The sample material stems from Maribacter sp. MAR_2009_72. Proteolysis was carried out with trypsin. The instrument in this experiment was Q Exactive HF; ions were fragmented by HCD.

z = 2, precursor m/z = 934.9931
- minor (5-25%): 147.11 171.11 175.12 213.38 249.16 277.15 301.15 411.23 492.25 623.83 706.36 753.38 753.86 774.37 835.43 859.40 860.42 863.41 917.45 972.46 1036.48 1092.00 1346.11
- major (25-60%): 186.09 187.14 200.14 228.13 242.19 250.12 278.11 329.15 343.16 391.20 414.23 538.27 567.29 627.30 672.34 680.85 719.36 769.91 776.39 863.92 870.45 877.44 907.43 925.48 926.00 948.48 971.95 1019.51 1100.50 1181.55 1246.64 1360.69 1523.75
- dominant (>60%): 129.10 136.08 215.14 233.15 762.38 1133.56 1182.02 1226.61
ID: LKEYNQTAANINYLTL
Match probability: 0.99
Formula: C84H133N21O27; Share of listed intensity explained: 43%; Bond coverage: 10 of 15; Observed mass: 1867.972 Da; Stretches of unproven order: L1-K2, E3-Q6, T15-L16
Labelled peaks: 136.08 = imm. Y; 233.15 = y2; 762.38 = b13^2; 215.14 = y2-18; 1133.56 = b10; 391.20 = INY internal; 1360.69 = b12; 1246.64 = b11; 1019.51 = b9; 926.00 = precursor-18^2; 680.85 = b12^2; 567.29 = b10^2; 1523.75 = b13; 948.48 = b8; 877.44 = b7; 776.39 = b6; 242.19 = b2; 672.34 = b12-17^2; 492.25 = NYLT internal; 623.83 = b11^2; 753.38 = b13-18^2; 301.15 = QTA internal; 860.42 = b7-17; 753.86 = b13-17^2